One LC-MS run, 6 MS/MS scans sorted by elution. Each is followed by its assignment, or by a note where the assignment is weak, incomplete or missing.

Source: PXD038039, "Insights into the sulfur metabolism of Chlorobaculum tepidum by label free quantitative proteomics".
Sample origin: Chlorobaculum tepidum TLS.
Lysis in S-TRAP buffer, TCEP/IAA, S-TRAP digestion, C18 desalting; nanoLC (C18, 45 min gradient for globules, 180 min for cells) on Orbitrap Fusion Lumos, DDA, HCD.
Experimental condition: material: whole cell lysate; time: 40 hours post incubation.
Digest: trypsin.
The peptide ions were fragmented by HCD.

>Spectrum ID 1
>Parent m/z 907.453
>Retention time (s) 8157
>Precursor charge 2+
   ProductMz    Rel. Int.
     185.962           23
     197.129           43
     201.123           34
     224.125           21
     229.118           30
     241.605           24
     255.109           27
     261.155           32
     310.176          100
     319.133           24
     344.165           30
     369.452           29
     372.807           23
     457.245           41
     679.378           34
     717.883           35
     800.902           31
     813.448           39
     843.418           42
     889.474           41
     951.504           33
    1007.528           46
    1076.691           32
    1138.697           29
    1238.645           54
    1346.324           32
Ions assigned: {"y2 +YK": 310.176, "y3 +F": 457.245, "y7": 813.448, "y9 +GH": 1007.528, "b2 +IS": 201.123, "internal-PVM[Oxidation]": 344.165}
Matches:
* ISDPVM[Oxidation]FGHAVSVFYK with an M+1 precursor (very likely)
Matched intensity: 31% | Source protein: Isocitrate dehydrogenase [NADP] (icd, Q8KFH5) | Position in protein: 262-277 | Measured neutral mass: 1812.891 Da (M+1 peak)

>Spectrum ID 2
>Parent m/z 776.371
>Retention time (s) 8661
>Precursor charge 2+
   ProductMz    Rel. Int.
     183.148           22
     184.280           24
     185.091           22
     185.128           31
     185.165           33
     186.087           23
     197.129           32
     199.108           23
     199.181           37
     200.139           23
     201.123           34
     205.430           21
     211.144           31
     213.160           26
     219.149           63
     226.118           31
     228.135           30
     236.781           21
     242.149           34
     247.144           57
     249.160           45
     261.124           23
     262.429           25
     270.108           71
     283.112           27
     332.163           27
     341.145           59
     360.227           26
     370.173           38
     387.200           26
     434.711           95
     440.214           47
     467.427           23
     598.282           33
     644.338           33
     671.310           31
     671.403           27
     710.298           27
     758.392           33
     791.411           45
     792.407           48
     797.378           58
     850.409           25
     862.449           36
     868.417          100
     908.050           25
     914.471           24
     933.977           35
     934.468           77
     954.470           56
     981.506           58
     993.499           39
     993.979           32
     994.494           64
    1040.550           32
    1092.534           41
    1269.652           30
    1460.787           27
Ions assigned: {"b3 +PGD": 270.108, "b4 +A": 341.145, "b5 +V": 440.214, "b7 +SA": 598.282, "b9 +AQ": 797.378, "b10 +A": 868.417, "b11 +L": 981.506, "b10-H2O": 850.409, "internal-ALM[Oxidation]": 332.163}
Matches:
* PGDAVSAAQALM[Oxidation]YIE (near certain)
Matched intensity: 22% | Source protein: Oxaloacetate decarboxylase, alpha subunit (oadA, Q8KE56) | Position in protein: 613-627 | Measured neutral mass: 1550.727 Da

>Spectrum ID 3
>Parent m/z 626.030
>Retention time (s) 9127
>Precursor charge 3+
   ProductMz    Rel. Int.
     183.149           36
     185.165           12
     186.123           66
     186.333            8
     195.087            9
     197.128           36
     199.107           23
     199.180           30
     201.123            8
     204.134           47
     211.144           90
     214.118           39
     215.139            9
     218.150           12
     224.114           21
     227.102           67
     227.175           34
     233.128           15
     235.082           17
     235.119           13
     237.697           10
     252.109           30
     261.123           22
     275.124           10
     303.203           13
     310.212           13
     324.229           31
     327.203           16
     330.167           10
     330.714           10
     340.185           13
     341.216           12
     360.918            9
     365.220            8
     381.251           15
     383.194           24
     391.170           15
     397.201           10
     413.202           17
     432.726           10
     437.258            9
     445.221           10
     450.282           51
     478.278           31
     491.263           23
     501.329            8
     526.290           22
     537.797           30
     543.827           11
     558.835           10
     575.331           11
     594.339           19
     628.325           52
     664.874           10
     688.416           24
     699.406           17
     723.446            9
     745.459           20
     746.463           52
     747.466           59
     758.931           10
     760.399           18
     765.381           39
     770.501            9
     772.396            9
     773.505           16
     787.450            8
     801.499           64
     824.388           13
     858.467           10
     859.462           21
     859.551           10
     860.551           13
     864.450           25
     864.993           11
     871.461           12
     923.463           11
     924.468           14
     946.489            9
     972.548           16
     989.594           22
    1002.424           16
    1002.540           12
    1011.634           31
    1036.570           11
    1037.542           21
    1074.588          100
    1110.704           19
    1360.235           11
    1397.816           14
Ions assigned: {"y2 +GK": 204.134, "y3 +V": 303.203, "y5 +GM": 491.263, "y6 +H": 628.325, "y7 +H": 765.381, "y7²⁺": 383.194, "y8 +V": 864.450, "y8²⁺": 432.726, "y10 +PL": 1074.588, "y10²⁺": 537.797, "y11²⁺ +I": 594.339, "y13 +PL": 1397.816, "y13²⁺": 699.406, "b2 +IL": 227.175, "b3 +N": 341.216, "b4 +H": 478.278, "b5 +P": 575.331, "b6 +L": 688.416, "b7 +I": 801.499, "b9 +PL": 1011.634, "b10 +V": 1110.704, "b16²⁺": 864.993, "y2-H2O": 186.123, "a2": 199.180, "a4": 450.282, "a7": 773.505, "internal-PLV": 310.212, "internal-PLI": 324.229}
Matches:
* ILNHPLIPLVHHGMVGK with an M+1 precursor (near certain)
Matched intensity: 44% | Source protein: Bacteriochlorophyll a protein (fmoA, Q46393) | Position in protein: 287-303 | Measured neutral mass: 1875.068 Da (M+1 peak)

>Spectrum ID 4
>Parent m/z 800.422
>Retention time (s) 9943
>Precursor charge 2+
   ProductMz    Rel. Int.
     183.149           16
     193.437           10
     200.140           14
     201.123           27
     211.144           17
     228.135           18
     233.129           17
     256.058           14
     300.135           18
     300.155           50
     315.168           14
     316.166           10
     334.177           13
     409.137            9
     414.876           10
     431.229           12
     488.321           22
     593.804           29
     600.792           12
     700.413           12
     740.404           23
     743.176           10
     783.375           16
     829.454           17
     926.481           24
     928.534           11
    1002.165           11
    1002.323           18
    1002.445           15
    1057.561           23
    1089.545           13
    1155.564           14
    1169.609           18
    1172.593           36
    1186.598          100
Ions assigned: {"y2 +W[Oxidation]L": 334.177, "y3 +P": 431.229, "y5 +RL": 700.413, "y6 +E": 829.454, "y7 +V": 928.534, "y8 +E": 1057.561, "y9 +D": 1172.593, "b2 +TV": 201.123, "b3 +N": 315.168, "b10": 1169.609, "y2-H2O": 316.166, "y9-NH3": 1155.564}
Matches:
* TVNLDEVERLPW[Oxidation]L (likely)
Measured neutral mass: 1598.829 Da

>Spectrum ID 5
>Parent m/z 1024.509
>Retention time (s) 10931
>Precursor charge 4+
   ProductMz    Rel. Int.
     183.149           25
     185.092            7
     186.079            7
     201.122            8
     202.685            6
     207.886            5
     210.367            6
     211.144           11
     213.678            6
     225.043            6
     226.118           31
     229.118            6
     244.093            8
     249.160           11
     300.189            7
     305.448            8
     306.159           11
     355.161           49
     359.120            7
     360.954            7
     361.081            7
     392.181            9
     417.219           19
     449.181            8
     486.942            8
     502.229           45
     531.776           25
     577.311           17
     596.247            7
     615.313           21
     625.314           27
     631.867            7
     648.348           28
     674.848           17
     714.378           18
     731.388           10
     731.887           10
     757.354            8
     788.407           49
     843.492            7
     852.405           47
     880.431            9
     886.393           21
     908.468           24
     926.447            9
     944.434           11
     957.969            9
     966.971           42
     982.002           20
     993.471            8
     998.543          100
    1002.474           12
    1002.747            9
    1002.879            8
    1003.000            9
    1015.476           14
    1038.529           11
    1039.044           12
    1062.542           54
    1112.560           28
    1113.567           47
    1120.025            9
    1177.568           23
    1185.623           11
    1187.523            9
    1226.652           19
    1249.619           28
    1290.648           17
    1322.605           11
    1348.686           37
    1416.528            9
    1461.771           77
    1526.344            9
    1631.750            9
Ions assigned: {"y2 +MR": 306.159, "y5 +GTI": 577.311, "y6 +A": 648.348, "y8 +GM[Oxidation]": 852.405, "y10 +PI": 1062.542, "y10²⁺": 531.776, "y11 +D": 1177.568, "y12 +L": 1290.648, "b3 +YLD": 392.181, "b6 +IDH": 757.354, "b7 +E": 886.393, "b9 +II": 1112.560, "b10 +H": 1249.619, "b10²⁺": 625.314, "b11 +V": 1348.686, "b11²⁺": 674.848, "b12 +I": 1461.771, "b12²⁺": 731.388, "b15²⁺ +PQE": 908.468, "b16²⁺ +F": 982.002, "y8-CH4SO": 788.407, "y10-CH4SO": 998.543, "y11-CH4SO": 1113.567, "y12-CH4SO": 1226.652, "a2": 249.160, "internal-IP-CO": 183.149, "internal-LD-CO": 201.122, "internal-IP": 211.144, "internal-PQ": 226.118, "internal-LD": 229.118, "internal-DQ": 244.093, "internal-PQE": 355.161, "internal-DDQ": 359.120, "internal-PQEF": 502.229, "internal-PQEFI": 615.313, "internal-PQEFIV": 714.378, "b12²⁺ isotope": 731.887}
Matches:
* YLDIDHEIIHVIPQEFIVDDQDGVLDPIGM[Oxidation]AGTIMR with an M+1 precursor (likely)
* YLDIDHEIIHVIPQEFIVDDQ[Deamidated]DGVLDPIGM[Oxidation]AGTIMR (long shot)
Either deamidation, or the instrument picked a heavier isotope.
Source protein: Cell division protein FtsA (ftsA, Q8KGD7) | Position in protein: 126-161 | Measured neutral mass: 4094.007 Da (M+1 peak)

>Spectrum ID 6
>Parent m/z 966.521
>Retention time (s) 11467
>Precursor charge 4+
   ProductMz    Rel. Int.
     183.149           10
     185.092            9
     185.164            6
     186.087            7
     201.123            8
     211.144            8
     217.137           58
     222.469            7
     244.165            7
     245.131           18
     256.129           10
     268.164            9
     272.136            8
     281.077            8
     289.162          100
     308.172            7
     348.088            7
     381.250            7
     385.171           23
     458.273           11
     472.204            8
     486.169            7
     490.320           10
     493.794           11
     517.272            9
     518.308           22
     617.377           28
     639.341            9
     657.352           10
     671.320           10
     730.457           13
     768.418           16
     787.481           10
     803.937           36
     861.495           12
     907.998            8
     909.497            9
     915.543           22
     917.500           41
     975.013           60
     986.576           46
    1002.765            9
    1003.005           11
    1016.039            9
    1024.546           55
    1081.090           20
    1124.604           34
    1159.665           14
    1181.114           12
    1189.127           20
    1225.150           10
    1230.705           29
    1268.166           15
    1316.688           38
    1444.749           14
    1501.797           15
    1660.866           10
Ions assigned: {"y2 +NR": 289.162, "y4 +LD": 517.272, "y13²⁺": 768.418, "y14²⁺ +A": 803.937, "y16²⁺ +NL": 917.500, "y17²⁺ +D": 975.013, "y18²⁺ +V": 1024.546, "y19²⁺ +L": 1081.090, "y20²⁺ +S": 1124.604, "y21²⁺ +E": 1189.127, "y23²⁺ +SA": 1268.166, "y24²⁺ +P": 1316.688, "y27²⁺ +GQA": 1444.749, "b2 +MI": 245.131, "b8": 861.495, "b11 +LGQ": 1159.665, "b12 +A": 1230.705, "b18²⁺": 907.998, "y2-NH3": 272.136, "y18-NH3²⁺": 1016.039, "a2": 217.137, "internal-IP-CO": 183.149, "internal-PS": 185.092, "internal-GQ": 186.087, "internal-SL": 201.123, "internal-IP": 211.144, "internal-APS": 256.129, "internal-PLG": 268.164, "internal-GLH": 308.172, "internal-IPLG": 381.250, "internal-PSAE": 385.171, "internal-ELDN": 472.204, "internal-PLGLH": 518.308, "internal-PLGLHV": 617.377}
Matches:
* MIPLGLHVLGQAPSAESLVDNLALLVSHSRPELDNR with an M+1 precursor (very likely)
Matched intensity: 74% | Source protein: magnesium chelatase (bchH-1, Q8KB39) | Position in protein: 707-742 | Measured neutral mass: 3862.055 Da (M+1 peak)